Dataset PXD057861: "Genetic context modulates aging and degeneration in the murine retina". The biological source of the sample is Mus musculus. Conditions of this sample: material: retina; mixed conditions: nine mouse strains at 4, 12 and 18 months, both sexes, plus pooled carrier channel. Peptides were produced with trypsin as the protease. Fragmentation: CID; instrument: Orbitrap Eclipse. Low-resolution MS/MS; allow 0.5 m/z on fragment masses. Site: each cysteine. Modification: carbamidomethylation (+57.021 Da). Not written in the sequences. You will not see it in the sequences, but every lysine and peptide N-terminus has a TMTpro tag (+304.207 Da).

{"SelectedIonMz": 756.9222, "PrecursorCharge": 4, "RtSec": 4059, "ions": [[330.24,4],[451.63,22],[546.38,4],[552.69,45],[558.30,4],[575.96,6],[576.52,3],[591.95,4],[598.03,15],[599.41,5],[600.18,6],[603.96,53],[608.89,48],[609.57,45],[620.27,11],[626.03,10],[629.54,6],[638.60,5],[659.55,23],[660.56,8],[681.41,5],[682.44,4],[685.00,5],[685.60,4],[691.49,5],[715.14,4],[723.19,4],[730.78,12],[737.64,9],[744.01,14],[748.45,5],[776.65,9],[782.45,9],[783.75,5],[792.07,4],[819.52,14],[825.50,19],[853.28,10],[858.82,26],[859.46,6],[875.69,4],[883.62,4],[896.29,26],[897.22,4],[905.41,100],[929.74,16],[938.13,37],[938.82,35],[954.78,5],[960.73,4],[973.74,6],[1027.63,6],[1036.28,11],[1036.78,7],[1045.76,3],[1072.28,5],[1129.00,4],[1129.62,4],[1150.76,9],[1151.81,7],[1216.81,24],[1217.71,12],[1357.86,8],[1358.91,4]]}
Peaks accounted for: y1 (451.63); y2 (552.69); y5 (883.62); y6 (954.78); y8 (1150.76); y11++ (905.41); y11+++ (603.96); b3 (659.55); b4 (730.78); b5 (858.82); b6 (973.74); b8 (1216.81); b11++ (938.13); b13++ (1036.28); y11-H2O++ (896.29); b3 iso1 (660.56); y8 iso1 (1151.81); b8 iso1 (1217.71)
Suggested sequence: QLIAQDNEPEKPVADSETK 99%
Mods: only the fixed ones; Molecular formula: C113[13C]21H221N27[15N]6O44; Error: +0.0 ppm; Matched intensity: 51%; Species: Mus musculus; Observed mass: 3023.660 Da; Termini: one end was not made by the enzyme